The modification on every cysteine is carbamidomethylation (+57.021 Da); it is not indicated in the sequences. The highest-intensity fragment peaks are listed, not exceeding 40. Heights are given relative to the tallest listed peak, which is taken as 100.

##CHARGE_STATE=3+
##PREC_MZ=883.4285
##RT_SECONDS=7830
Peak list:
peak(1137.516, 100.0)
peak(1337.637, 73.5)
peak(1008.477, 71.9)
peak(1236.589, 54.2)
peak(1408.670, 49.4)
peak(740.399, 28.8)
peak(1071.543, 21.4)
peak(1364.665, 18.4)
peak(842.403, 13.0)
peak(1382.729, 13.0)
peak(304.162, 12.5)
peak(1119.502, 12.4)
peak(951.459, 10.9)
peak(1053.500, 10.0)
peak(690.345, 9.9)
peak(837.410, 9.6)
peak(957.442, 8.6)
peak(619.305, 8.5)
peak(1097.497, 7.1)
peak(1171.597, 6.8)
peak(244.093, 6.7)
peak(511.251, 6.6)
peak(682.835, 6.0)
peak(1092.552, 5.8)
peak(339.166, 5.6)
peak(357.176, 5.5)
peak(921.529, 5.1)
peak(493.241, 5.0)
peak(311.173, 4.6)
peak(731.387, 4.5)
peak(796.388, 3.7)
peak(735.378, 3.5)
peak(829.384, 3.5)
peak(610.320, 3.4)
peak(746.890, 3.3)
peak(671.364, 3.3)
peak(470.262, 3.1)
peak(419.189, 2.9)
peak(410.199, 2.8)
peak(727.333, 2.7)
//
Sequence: no peptide assigned

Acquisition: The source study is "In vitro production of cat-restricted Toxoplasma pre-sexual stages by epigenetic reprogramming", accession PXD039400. Species in the dataset: Homo sapiens and Toxoplasma gondii RH. Digestion protease: trypsin. Instrument = Q Exactive HF.